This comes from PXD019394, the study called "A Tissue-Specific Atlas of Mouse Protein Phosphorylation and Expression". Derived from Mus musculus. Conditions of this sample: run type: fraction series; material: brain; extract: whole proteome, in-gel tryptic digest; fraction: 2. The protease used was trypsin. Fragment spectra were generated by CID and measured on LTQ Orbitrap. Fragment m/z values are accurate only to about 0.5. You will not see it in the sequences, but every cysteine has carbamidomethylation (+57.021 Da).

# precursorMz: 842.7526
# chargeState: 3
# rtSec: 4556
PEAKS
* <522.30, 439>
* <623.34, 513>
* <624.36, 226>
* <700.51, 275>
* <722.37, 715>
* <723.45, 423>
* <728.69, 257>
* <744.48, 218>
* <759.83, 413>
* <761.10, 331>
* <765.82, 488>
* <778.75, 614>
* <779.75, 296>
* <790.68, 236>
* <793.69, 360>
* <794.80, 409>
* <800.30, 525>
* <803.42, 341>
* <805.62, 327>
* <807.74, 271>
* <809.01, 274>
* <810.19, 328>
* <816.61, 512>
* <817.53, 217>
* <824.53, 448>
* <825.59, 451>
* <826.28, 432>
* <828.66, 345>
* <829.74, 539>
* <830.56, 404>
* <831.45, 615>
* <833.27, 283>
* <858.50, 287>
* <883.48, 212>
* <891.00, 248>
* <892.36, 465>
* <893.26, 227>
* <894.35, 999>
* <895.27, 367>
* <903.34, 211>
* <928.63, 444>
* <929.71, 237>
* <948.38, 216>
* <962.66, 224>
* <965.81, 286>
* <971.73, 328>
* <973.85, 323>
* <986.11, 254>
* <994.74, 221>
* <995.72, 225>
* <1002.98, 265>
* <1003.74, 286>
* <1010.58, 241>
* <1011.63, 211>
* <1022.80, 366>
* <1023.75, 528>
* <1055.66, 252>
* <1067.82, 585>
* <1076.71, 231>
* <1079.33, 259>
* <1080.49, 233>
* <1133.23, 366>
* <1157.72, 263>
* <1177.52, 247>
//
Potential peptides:
1. TELENIEVTQGMSAETAVTFLSR, fairly confident, 90%
Modified residues: none | Monoisotopic mass: 2525.2319 Da | Error: +1.6 ppm | Cleavages seen: 9 of 22 | Protein match: Neurobeachin (Nbea, Q9EPN1) | Protein's organism: Mus musculus | Stretches of unproven order: T1-I6, E7-V8, T9-Q10, G11-A14, E15-T16, F20-L21, S22-R23
Annotated peaks: [(522.30, "y4"), (623.34, "y5"), (722.37, "y6"), (793.69, "y7"), (1023.75, "y9"), (800.30, "y15^2+"), (700.51, "b6"), (928.63, "b8"), (1157.72, "b10"), (903.34, "b17^2+"), (1002.98, "b19^2+"), (1133.23, "b21^2+"), (858.50, "b16-H2O^2+"), (894.35, "y8 or b17-H2O^2+"), (1076.71, "b20^2+ or y10-H2O"), (624.36, "y5 isotope"), (723.45, "y6 isotope"), (929.71, "b8 isotope")]